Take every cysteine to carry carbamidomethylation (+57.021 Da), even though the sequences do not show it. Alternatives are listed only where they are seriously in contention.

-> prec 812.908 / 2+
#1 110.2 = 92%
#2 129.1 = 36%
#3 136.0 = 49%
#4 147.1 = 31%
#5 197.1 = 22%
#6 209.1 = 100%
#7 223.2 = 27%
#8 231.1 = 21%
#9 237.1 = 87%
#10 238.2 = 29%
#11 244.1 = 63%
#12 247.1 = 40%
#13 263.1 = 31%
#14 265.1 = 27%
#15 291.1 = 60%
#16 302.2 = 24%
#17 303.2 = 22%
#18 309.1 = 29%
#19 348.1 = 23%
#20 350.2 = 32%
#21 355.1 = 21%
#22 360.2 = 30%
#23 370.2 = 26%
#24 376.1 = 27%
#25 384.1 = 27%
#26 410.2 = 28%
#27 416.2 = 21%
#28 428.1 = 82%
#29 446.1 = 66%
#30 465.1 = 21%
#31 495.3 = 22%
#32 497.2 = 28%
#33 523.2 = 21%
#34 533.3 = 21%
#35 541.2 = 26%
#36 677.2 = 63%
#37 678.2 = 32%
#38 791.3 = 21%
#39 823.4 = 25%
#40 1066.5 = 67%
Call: [Acetyl]-EHHIPVYYTAQPK (more likely than not)
Observed mass: 1623.801 Da
Explained peaks:
* 110.2 = imm(H)
* 129.1 = y1-H2O+
* 136.0 = imm(Y)
* 147.1 = y1+
* 244.1 = y2+
* 291.1 = b2-H2O+
* 309.1 = b2+
* 355.1 = y3-NH3+
* 428.1 = b3-H2O+
* 446.1 = b3+
* 541.2 = b4-H2O+
* 1066.5 = y9+

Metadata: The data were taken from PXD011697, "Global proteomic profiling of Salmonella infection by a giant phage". Sample: Salmonella phage SPN3US. The sample: material: cells; medium: M9CA medium with glucose. The protein sample was treated with trypsin for digestion. The measurements were made on Orbitrap Fusion Lumos. Fragment masses are of low resolution, good to about 0.5 m/z.